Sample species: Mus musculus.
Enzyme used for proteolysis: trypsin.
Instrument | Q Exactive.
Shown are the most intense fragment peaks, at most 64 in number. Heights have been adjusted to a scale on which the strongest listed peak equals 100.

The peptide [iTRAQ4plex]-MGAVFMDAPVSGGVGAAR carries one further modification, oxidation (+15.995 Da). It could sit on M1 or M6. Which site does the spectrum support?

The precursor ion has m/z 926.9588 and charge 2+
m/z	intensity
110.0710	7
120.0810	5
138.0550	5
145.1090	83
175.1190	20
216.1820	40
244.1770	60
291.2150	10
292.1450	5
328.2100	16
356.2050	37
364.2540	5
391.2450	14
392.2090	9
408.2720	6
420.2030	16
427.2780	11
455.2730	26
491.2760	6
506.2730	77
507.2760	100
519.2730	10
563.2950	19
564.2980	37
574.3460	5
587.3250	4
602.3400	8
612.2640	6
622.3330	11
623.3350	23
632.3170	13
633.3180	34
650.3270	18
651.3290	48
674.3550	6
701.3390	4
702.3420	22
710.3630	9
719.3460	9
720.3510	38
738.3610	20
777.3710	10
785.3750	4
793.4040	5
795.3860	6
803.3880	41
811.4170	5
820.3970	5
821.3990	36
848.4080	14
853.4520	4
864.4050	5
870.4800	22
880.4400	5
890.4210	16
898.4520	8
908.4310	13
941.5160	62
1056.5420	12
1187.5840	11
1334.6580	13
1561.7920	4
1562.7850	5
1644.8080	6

The fragment evidence, b3 at 420.2030, y13 at 1187.5840 and y14 at 1334.6580, agrees with M1 but not with M6. Result: site M1, [iTRAQ4plex]-M[Oxidation]GAVFMDAPVSGGVGAAR.

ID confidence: 0.99
Interpreted peaks: 120.0810 [immonium F], 145.1090 [tag ion], 175.1190 [y1], 292.1450 [b1], 356.2050 [y4-H2O], 392.2090 [a3], 420.2030 [b3], 455.2730 [b4-CH4SO], 491.2760 [a4], 519.2730 [b4], 587.3250 [y7], 602.3400 [b5-CH4SO], 674.3550 [y8], 848.4080 [b7-CH4SO], 853.4520 [y10-NH3], 870.4800 [y10], 941.5160 [y11], 1056.5420 [y12], 1187.5840 [y13], 1334.6580 [y14], 1561.7920 [y17], 1562.7850 [y17 13C]